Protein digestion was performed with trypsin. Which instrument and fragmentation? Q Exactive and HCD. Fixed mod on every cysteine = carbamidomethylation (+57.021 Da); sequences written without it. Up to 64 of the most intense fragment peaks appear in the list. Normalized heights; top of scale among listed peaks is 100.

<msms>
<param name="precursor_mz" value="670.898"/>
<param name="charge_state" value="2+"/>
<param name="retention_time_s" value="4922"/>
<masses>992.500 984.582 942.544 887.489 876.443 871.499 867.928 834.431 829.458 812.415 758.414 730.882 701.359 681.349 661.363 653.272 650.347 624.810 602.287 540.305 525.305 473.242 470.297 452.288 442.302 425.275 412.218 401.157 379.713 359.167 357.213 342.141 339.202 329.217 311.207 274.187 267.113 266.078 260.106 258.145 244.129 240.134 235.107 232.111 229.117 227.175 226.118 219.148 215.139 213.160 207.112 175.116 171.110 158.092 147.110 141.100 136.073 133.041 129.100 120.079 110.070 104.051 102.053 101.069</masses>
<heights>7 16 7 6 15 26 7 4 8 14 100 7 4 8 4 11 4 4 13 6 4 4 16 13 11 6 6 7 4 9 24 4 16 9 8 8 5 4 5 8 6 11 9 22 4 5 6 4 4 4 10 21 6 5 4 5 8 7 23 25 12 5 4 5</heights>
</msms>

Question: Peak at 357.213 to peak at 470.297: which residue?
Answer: Difference 113.084, in line with leucine or isoleucine (L/I) (residue mass 113.084).

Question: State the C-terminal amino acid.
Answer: The residue is arginine (R).

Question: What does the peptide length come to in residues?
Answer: A total of 13 residues.

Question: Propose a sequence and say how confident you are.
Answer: IGSVIIPGSTQLR (confident)

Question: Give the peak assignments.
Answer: 175.116 -> y1, 661.363 -> y6, 758.414 -> y7, 379.713 -> y7(2+), 871.499 -> y8, 984.582 -> y9, 171.110 -> b2, 258.145 -> b3, 357.213 -> b4, 470.297 -> b5, 158.092 -> y1-17, 240.134 -> b3-18, 339.202 -> b4-18, 452.288 -> b5-18, 329.217 -> a4, 442.302 -> a5, 213.160 -> internal VI, 226.118 -> internal GSV-18, 227.175 -> internal II, 244.129 -> internal GSV, 101.069 -> Imm-Q

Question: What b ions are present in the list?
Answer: b2, b3, b4 and b5.